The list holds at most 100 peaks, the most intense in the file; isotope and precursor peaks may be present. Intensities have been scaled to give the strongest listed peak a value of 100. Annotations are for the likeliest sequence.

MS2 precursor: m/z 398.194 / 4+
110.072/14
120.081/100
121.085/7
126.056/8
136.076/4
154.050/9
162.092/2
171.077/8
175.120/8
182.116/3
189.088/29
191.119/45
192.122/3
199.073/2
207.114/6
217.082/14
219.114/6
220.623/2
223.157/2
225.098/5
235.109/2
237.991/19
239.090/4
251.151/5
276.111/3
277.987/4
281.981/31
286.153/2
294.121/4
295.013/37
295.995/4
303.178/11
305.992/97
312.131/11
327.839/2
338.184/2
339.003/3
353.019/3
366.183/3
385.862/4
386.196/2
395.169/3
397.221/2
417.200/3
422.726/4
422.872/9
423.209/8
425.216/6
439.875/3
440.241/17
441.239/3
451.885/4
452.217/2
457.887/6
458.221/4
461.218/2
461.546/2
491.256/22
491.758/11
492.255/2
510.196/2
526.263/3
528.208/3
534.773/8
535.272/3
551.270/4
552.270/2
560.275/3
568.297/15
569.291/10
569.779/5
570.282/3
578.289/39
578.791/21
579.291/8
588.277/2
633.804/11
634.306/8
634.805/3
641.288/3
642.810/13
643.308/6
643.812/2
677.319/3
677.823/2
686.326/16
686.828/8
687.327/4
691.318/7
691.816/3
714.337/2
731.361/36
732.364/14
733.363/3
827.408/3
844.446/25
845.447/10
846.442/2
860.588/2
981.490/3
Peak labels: 175.120 [y1 +R] | 303.178 [y2 +Q] | 440.241 [y3 +H] | 220.623 [y3++] | 568.297 [y4 +Q] | 731.361 [y5 +Y] | 366.183 [y5++] | 844.446 [y6 +L] | 422.726 [y6++] | 491.256 [y7++ +H] | 327.839 [y7+++] | 534.773 [y8++ +S] | 578.289 [y9++ +S] | 385.862 [y9+++] | 642.810 [y10++ +Q(deam)] | 686.326 [y11++ +S] | 457.887 [y11+++] | 219.114 [b2 +AF] | 286.153 [y2-NH3] | 551.270 [y4-NH3] | 714.337 [y5-NH3] | 526.263 [y8-NH3++] | 569.779 [y9-NH3++] | 633.804 [y10-H2O++] | 677.319 [y11-H2O++] | 191.119 [a2] | 189.088 [int. SQ(deam)-CO] | 199.073 [int. SQ(deam)-H2O] | 207.114 [int. FS-CO] | 217.082 [int. SQ(deam)] | 223.157 [int. HL-CO] | 225.098 [int. SH] | 235.109 [int. FS] | 251.151 [int. HL] | 294.121 [int. SSH-H2O] | 312.131 [int. SSH] | 338.184 [int. SHL] | 425.216 [int. SSHL] | 110.072 [H immonium] | 120.081 [F immonium] | 136.076 [Y immonium] | 121.085 [F immonium M+1] | 192.122 [a2 M+1] | 386.196 [y9+++ M+1] | 458.221 [y11+++ M+1] | 491.758 [y7++ M+1] | 492.255 [y7++ M+2] | 535.272 [y8++ M+1] | 552.270 [y4-NH3 M+1] | 570.282 [y9-NH3++ M+1] | 578.791 [y9++ M+1] | 579.291 [y9++ M+2] | 634.306 [y10-H2O++ M+1] | 634.805 [y10-H2O++ M+2] | 643.308 [y10++ M+1] | 643.812 [y10++ M+2] | 677.823 [y11-H2O++ M+1] | 686.828 [y11++ M+1] | 687.327 [y11++ M+2] | 732.364 [y5 M+1] | 733.363 [y5 M+2] | 845.447 [y6 M+1]
Peptide matches:
* AFSQ(deam)SSHLYQHQR	secure, 99%
Modifications: deamidation on Q4
Calculated mass: 1588.7383 Da
Intensity explained: 67%
Protein's organism: Homo sapiens

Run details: The sample was sourced from Homo sapiens. Proteolytic enzyme: trypsin. Ions fragmented via HCD.